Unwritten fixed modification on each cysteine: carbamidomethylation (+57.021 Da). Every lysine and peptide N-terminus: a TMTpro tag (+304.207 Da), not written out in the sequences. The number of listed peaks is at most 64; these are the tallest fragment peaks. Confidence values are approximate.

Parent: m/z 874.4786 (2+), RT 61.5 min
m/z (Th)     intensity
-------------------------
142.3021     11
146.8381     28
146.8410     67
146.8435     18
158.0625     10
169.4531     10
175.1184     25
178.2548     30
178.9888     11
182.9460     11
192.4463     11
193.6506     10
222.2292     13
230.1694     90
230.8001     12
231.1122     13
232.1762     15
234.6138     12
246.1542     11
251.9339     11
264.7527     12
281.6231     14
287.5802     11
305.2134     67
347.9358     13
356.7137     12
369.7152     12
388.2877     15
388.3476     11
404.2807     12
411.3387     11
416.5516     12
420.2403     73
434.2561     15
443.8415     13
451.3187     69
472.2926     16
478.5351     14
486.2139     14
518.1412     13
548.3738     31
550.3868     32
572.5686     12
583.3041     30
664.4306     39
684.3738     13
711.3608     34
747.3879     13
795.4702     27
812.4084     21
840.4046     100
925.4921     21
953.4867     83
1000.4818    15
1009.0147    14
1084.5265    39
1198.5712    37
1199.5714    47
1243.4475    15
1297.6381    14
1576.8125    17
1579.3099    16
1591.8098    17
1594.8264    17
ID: DYQELMNVK (almost certain, 99%)
Molecular formula: C65[13C]14H128N14[15N]4O23S | Error: -2.6 ppm | Share of listed intensity explained: 47% | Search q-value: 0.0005 | Residues the ladder does not order: none
Explained peaks: 451.32 (y(1)) | 550.39 (y(2)) | 664.43 (y(3)) | 795.47 (y(4)) | 420.24 (b(1)) | 583.30 (b(2)) | 711.36 (b(3)) | 840.40 (b(4)) | 953.49 (b(5)) | 1084.53 (b(6)) | 1198.57 (b(7)) | 1297.64 (b(8)) | 812.41 (a(4)) | 925.49 (a(5)) | 305.21 (tag ion) | 1199.57 (b(7) M+1)

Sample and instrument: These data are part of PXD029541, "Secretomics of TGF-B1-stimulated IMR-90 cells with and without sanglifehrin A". Species sampled: Homo sapiens. Recorded for this sample: strain: IMR-90; material: lung fibroblast culture supernatant (secretome); method: TMT multiplexed, Orbitrap Fusion Lumos; extract: tryptic peptides. The proteins underwent trypsin digestion.